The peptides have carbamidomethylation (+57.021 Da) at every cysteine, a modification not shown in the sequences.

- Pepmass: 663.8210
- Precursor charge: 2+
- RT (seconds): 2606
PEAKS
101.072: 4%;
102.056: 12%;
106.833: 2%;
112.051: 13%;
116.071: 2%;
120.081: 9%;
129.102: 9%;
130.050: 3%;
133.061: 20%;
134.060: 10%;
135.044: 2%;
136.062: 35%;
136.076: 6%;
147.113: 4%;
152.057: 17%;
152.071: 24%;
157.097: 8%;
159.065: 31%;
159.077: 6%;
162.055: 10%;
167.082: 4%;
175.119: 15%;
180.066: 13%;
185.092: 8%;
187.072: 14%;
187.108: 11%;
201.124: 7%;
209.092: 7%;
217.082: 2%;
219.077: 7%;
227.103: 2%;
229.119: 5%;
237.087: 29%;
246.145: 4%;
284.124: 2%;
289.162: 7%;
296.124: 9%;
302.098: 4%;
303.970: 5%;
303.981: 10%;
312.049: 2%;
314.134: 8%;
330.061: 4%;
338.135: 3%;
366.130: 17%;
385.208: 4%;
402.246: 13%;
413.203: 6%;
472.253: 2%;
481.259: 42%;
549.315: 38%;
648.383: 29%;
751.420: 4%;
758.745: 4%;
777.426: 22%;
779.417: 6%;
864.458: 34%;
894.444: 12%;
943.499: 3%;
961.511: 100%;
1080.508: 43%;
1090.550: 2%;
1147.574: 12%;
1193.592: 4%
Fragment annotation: nothing assigned
First choice: unidentified
Neutral mass: 1325.627 Da

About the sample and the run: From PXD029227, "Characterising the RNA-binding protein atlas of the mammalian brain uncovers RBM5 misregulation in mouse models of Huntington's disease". Sample organism: Mus musculus. The sample: material: brain hemisphere dissociated cells; genotype: wild type (R6/2 littermate); treatment: UV cross-linked (254 nm); extract: oligo(dT) pull-down of RNA-bound peptides; method: Q Exactive HF, C18 nanoLC, DDA. Digestion was done with trypsin. The spectra were recorded with HCD fragmentation.